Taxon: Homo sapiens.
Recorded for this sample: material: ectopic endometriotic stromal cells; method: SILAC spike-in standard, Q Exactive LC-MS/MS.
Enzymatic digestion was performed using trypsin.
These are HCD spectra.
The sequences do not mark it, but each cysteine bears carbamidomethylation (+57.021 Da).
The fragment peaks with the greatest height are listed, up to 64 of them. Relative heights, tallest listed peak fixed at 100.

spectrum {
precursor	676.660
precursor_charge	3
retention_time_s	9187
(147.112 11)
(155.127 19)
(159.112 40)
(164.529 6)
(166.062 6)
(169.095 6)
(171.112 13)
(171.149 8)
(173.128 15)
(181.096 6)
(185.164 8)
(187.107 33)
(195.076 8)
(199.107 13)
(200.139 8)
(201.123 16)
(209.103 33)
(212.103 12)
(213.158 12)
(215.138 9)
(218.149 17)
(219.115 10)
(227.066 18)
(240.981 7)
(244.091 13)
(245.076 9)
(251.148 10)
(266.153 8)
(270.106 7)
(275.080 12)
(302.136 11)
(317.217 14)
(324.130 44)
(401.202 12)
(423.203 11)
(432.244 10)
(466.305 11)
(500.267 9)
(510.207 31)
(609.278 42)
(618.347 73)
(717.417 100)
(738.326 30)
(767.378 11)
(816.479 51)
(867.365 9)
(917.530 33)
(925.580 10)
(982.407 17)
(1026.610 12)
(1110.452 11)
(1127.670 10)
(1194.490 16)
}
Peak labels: 717.417 [y7], 618.347 [y6], 816.479 [y8], 324.130 [b3], 609.278 [b5], 159.112 [y3++], 187.107 [int(VS)], 209.103 [b2], 917.530 [y9], 510.207 [b4], 738.326 [b6], 227.066 [int(ED-H2O)], 218.149 [y2], 201.123 [y2-NH3], 317.217 [y3], 244.091 [int(DQ)], 171.112 [int(VA)], 401.202 [int(VSVD)], 147.112 [y1], 1110.452 [b9], 302.136 [int(SVD)], 432.244 [y4], 867.365 [b7], 245.076 [int(ED)], 200.139 [y2-H2O], 169.095 [int(VS-H2O)]
ID: AHDWVEEDQTVVSVDVAK picked at isotope +1 - high
Calculated monoisotopic mass: 2025.9643 Da | Backbone bonds with an ion: 14 of 17 | Organism: Homo sapiens | Observed mass: 2026.958 Da (M+1 peak) | Order taken from the database: A1-H2, D8-Q9, S13-V14